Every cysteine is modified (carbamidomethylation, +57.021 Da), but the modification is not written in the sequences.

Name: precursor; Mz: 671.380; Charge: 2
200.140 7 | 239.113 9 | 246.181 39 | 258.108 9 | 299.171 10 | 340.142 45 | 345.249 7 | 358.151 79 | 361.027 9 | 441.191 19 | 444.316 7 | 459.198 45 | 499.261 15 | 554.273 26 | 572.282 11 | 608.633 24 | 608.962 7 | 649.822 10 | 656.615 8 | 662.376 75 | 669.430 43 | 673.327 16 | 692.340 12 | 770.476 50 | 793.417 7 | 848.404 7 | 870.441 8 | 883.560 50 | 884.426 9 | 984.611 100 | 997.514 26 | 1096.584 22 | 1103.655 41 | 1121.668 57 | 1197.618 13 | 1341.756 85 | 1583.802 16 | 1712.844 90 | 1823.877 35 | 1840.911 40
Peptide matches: {"GYHTITPNIVVK": 0.99}
Calculated mass: 1340.7452 Da | Backbone bonds with an ion: 8 of 11 | Observed mass: 1340.745 Da | Order not shown by the fragments: G1-Y2, P7-N8, V11-K12
Peak annotations:
984.611 → y9
1341.756 → prec
358.151 → b3
662.376 → prec-H2O(2+)
1121.668 → y10
770.476 → y7
883.560 → y8
459.198 → b4
340.142 → b3-H2O
669.430 → y6
1103.655 → y10-H2O
246.181 → y2
554.273 → b5-H2O
997.514 → b9
1096.584 → b10
441.191 → b4-H2O
673.327 → b6
499.261 → b9(2+)
572.282 → b5
239.113 → internal-HT
884.426 → b8
345.249 → y3

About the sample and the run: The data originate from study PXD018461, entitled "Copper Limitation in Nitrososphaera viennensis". The sample originates from Nitrososphaera viennensis EN76. Sample details: strain: EN76; material: cells; treatment: copper limitation (TETA chelator); time: 13 days; extract: TRIzol protein extract. The protein sample was treated with trypsin for digestion. Data acquired on Q Exactive Plus. Charge deconvolution was applied to those fragments whose charge was readable.